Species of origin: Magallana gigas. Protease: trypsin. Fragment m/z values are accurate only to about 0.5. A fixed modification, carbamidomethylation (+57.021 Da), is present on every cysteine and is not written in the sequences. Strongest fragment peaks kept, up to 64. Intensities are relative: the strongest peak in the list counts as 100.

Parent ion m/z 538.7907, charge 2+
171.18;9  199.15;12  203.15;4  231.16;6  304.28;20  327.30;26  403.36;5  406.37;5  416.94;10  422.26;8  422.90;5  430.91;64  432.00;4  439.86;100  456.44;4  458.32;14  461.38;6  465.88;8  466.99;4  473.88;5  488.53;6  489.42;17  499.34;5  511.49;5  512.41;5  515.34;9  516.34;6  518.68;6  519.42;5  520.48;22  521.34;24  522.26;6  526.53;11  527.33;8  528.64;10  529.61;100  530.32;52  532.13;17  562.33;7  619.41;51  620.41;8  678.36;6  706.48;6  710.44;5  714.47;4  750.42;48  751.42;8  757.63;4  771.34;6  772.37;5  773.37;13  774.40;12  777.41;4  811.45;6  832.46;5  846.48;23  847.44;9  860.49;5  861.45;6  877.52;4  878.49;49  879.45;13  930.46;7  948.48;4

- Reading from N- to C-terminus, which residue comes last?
  It is lysine (K).

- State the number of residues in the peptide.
  10 residues.

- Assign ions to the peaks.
  461.38,y4+
562.33,y5+
619.41,y6+
750.42,y7+
878.49,y8+
439.86,y8++
489.42,y9++
199.15,b2+
327.30,b3+
458.32,b4+
515.34,b5+
930.46,b9+
860.49,y8-H2O+
861.45,y8-NH3+
430.91,y8-H2O++
171.18,a2+
529.61,p-H2O++
620.41,y6+ M+1
751.42,y7+ M+1
879.45,y8+ M+1

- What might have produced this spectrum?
  VVQMGTNTVK
Chance of being right: 99%